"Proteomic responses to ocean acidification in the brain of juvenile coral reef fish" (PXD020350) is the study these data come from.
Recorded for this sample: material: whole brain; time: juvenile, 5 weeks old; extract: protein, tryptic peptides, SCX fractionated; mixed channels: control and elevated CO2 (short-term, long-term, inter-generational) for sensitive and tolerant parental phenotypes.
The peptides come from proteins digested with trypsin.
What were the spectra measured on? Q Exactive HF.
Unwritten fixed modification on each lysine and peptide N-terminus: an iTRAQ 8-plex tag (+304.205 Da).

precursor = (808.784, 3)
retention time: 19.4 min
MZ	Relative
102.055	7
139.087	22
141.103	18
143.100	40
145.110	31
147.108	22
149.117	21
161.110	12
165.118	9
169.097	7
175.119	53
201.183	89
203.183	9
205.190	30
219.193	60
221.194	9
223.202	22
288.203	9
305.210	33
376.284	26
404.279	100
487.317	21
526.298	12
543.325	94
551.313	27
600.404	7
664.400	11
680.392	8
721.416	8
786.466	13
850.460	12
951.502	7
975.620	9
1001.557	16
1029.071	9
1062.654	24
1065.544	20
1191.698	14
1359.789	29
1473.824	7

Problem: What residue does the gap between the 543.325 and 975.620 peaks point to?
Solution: Peak-to-peak difference 432.295; matches lysine (K) with an iTRAQ 8-plex tag, residue mass 432.300.

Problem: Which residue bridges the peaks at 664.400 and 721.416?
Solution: It works out to 57.016, which fits glycine (G) (residue mass 57.021).

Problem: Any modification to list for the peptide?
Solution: Yes. Modification list: oxidation on M2.

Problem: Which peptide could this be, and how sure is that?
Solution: VM(ox)LGETNPAESKPGTIR
Confidence: 99%

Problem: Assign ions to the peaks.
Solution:
| m/z | ion |
|---|---|
| 102.055 | imm. E |
| 141.103 | PA-CO internal |
| 169.097 | PA internal |
| 175.119 | y1 |
| 288.203 | y2 |
| 305.210 | whole tag |
| 376.284 | a1 |
| 404.279 | b1 |
| 487.317 | b2-CH4SO |
| 526.298 | y5-NH3 |
| 543.325 | y5 |
| 551.313 | b2 |
| 600.404 | b3-CH4SO |
| 664.400 | b3 |
| 680.392 | y10²⁺ |
| 721.416 | b4 |
| 786.466 | b5-CH4SO |
| 850.460 | b5 |
| 951.502 | b6 |
| 975.620 | y6 |
| 1001.557 | b7-CH4SO |
| 1062.654 | y7 |
| 1065.544 | b7 |
| 1191.698 | y8 |
| 1359.789 | y10 |
| 1473.824 | y11 |